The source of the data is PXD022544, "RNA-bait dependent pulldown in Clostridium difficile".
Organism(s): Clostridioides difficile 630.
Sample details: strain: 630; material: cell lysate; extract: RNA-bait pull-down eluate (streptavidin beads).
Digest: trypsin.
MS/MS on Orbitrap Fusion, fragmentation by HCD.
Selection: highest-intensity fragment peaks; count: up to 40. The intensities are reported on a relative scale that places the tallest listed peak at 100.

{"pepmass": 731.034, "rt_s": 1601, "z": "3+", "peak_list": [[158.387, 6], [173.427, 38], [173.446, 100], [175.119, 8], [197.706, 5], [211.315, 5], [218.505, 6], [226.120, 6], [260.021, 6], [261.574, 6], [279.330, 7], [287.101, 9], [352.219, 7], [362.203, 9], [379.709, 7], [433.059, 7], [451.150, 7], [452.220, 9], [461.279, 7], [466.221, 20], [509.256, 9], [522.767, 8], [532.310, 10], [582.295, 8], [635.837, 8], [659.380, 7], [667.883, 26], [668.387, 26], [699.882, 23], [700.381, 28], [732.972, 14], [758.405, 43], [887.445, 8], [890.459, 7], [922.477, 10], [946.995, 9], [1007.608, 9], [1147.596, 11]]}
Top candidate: FSDKTSHQLFIEPEGLNTK (fairly confident, 90%)
Theoretical neutral mass: 2190.0957 Da
Intensity explained: 22%
Bond coverage: 6 of 18
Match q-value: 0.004
Protein: tRNA uridine 5-carboxymethylaminomethyl modification enzyme MnmG (mnmG, Q181S8)
Neutral mass: 2190.080 Da
Order not shown by the fragments: F1-Q8, F10-I11, P13-E14, G15-L16, N17-K19
Ions assigned: y3 (362.203), y7^2 (379.709), b8^2 (466.221), b9^2 (522.767), y5 (532.310), y7 (758.405), y8 (887.445), y10 (1147.596)